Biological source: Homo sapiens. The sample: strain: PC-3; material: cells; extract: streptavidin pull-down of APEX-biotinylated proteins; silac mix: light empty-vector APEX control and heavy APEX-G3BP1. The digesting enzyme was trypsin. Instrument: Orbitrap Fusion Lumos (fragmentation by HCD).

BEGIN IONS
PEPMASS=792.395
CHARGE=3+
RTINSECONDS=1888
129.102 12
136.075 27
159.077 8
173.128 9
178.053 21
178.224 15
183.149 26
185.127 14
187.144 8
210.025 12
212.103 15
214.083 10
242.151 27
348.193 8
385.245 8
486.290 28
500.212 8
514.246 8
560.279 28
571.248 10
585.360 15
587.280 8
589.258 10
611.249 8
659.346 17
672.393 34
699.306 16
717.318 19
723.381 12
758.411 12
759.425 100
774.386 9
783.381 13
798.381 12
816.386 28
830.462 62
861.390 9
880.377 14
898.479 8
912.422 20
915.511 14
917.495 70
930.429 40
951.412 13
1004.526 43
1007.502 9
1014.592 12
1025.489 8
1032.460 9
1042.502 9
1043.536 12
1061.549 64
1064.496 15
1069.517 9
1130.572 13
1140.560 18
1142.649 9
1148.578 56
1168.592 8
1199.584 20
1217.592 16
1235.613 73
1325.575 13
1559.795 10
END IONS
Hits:
- ASASGSGAQVGGPISSGSSASSVTVTR(+10.01) (prob. 99%)
Calculated monoisotopic mass: 2374.1600 Da
Intensity explained: 65%
Backbone bonds with an ion: 17 of 26
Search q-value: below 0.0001
Source protein: Prelamin-A/C (LMNA, P02545)
Position in protein: 598-624
Organism: Homo sapiens
Observed mass: 2374.163 Da
Residues whose order the peaks leave open: A1-S2, A3-A8, P13-I14, V25-T26
Interpreted peaks:
y1: 185.127
y3: 385.245
y4: 486.290
y5: 585.360
y6: 672.393
y7: 759.425
y8: 830.462
y9: 917.495
y10: 1004.526
y11: 1061.549
y12: 1148.578
y13: 1235.613
y15^2: 723.381
y17: 1559.795
b2: 159.077
b8: 589.258
b9: 717.318
b10: 816.386
b12: 930.429
b14: 1140.560
y11-H2O: 1043.536
y12-H2O: 1130.572
y13-H2O: 1217.592
b3-H2O: 212.103
b7-H2O: 500.212
b8-H2O: 571.248
b9-H2O: 699.306
b10-H2O: 798.381
b12-H2O: 912.422